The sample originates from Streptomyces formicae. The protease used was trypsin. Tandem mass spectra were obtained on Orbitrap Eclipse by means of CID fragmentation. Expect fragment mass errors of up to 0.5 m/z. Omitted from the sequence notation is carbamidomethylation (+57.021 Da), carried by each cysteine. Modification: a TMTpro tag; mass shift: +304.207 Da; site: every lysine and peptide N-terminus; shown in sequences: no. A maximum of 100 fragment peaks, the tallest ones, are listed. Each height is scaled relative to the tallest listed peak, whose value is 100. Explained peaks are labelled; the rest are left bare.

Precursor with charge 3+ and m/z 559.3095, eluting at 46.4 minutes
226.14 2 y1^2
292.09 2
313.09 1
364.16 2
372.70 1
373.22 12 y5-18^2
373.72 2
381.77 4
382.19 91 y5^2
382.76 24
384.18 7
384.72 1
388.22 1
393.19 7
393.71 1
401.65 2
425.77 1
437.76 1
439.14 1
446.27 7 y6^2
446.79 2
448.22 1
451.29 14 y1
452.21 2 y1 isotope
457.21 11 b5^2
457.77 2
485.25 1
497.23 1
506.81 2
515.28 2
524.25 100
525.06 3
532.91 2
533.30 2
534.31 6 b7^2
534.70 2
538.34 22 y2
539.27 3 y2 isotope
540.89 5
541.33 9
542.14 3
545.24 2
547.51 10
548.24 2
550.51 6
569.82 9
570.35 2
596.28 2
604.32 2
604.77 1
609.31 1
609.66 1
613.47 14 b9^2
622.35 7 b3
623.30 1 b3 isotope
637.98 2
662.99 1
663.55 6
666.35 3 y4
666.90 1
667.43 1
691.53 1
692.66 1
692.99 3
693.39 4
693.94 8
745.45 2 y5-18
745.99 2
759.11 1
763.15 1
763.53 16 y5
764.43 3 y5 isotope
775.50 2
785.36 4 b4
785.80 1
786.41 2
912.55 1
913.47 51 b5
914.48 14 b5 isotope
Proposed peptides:
1. ESTYQPGASK | 0.99
Molecular formula: C61[13C]14H120N14[15N]4O24
Calculated mass: 1674.9074 Da
Error: -0.4 ppm
Intensity explained: 51%
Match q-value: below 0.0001
Protein: Cytochrome (KY5_7053c, A0A291QK38)
Location: 180-189
Organism: Streptomyces formicae
Stretches of unproven order: E1-T3